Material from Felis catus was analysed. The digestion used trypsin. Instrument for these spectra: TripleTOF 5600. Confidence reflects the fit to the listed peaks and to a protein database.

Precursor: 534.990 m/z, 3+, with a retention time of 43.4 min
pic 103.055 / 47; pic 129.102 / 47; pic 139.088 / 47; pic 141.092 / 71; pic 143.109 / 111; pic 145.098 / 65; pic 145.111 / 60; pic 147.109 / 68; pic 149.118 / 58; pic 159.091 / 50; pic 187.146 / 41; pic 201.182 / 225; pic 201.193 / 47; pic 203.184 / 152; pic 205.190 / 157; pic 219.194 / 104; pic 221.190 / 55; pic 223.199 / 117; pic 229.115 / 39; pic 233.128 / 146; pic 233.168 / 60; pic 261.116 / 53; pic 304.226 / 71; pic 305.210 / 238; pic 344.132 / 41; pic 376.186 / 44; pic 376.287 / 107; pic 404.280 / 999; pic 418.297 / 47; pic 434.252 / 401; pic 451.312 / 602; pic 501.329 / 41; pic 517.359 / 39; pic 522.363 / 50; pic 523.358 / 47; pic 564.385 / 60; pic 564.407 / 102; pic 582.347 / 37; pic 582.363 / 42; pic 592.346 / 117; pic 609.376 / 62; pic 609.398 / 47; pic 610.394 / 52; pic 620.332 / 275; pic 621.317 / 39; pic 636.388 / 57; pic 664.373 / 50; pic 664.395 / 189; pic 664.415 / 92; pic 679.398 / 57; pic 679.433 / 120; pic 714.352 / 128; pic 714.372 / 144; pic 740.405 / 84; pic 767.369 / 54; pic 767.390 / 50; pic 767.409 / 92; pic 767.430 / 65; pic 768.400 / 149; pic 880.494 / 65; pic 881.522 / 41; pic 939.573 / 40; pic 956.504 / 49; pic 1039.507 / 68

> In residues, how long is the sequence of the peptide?
It has 8 residues.

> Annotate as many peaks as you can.
- 451.312: y1 +K[iTRAQ8plex]
- 564.407: y2 +L
- 679.433: y3 +D
- 939.573: y5 +FI
- 404.280: b1 +[iTRAQ8plex]-V
- 501.329: b2 +P
- 664.395: b3 +Y
- 376.287: a1
- 376.186: internal-FID
- 305.210: intact tag

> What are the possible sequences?
[iTRAQ8plex]-VPYFIDLK[iTRAQ8plex] (confidence 99%)

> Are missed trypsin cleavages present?
No missed cleavages.

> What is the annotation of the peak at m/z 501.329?
m/z 501.329 is due to b2, that is, the first 2 residues (VP), charge 1+.

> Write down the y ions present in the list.
y1, y2, y3 and y5.

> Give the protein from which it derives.
Lysophosphatidylserine lipase ABHD12 (ABHD12, A0ABI7VX19), residues 108 to 115.